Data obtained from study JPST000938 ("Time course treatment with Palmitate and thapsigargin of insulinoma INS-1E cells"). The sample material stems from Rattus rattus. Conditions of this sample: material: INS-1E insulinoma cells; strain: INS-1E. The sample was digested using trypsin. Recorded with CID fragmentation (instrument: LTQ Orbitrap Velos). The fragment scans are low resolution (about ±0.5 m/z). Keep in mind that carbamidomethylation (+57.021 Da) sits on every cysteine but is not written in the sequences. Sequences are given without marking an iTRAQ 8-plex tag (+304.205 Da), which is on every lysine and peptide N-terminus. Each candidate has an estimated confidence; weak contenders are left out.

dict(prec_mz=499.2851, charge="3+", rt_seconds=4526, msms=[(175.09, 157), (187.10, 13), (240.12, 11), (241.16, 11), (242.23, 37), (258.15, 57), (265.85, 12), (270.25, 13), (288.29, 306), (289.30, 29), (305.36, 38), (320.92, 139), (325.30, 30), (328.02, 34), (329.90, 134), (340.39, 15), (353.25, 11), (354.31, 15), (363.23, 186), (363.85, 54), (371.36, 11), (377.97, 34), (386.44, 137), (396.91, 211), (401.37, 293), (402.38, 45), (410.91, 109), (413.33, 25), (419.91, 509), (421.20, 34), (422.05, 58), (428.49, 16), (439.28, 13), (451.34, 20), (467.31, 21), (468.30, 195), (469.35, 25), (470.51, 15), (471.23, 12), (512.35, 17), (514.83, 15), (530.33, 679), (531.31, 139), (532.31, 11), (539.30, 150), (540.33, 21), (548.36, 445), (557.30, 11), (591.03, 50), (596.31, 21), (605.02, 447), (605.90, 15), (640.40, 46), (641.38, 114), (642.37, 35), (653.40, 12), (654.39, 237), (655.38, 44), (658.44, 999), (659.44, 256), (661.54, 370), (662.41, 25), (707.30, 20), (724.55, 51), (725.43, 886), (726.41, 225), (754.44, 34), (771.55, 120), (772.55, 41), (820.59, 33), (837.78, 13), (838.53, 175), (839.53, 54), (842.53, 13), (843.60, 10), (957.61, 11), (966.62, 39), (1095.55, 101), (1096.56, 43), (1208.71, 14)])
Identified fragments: {"y1 +R": 175.09, "y2 +I": 288.29, "y3 +I": 401.37, "y4 +E": 530.33, "y5 +Q": 658.44, "y5^2+": 329.90, "y6 +L": 771.55, "y6^2+": 386.44, "y7 +A": 842.53, "y7^2+": 422.05, "y8 +D": 957.61, "b1 +Y": 468.30, "b3 +AD": 654.39, "b4 +A": 725.43, "b4^2+": 363.23, "b5 +L": 838.53, "b5^2+": 419.91, "b6 +Q": 966.62, "b7 +E": 1095.55, "b7^2+": 548.36, "b8 +I": 1208.71, "b8^2+": 605.02, "b9^2+ +I": 661.54, "y5-H2O": 640.40, "y5-NH3": 641.38, "y5-H2O^2+": 320.92, "b5-H2O": 820.59, "b5-H2O^2+": 410.91, "b2 or b7-H2O^2+": 539.30, "y3 iso1": 402.38, "b1 iso1": 469.35, "y4 iso1": 531.31, "y5-NH3 iso1": 642.37, "b3 iso1": 655.38, "y5 iso1": 659.44, "b4 iso1": 726.41, "y6 iso1": 772.55, "b5 iso1": 839.53, "b7 iso1": 1096.56}
Possible identities: {"YADALQEIIR": "99%"}
Mods: only the fixed ones
Formula: C60[13C]7H110N17[15N]O20
Mass error: -1.0 ppm
Matched intensity: 88%
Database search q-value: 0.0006